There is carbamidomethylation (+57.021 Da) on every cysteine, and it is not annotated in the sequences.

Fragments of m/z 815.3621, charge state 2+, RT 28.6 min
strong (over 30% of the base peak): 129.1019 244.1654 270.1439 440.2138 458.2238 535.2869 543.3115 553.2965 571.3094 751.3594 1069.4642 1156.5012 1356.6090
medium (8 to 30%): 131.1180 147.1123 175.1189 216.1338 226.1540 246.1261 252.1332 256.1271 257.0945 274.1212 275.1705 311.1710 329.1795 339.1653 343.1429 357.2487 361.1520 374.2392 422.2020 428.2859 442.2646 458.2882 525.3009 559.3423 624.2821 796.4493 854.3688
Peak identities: y1 at 147.11, y6 at 624.28, y8 at 854.37, y10 at 1069.46, y11 at 1156.50, y13 at 1356.61, b2 at 274.12, b3 at 361.15, y1-H2O at 129.10, b3-H2O at 343.14, a2 at 246.13
Peptide: LCSLSSQTESSSSEK
ID confidence: 90%
Mods: only the fixed ones
Precursor error: -6.3 ppm
Explained intensity: 29%
Cleavages seen: 7 of 14
Protein's organism: Mus musculus
Observed mass: 1628.710 Da

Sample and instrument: Taxon: Mus musculus. The proteins had been digested by trypsin. Acquisition: HCD on Q Exactive Plus.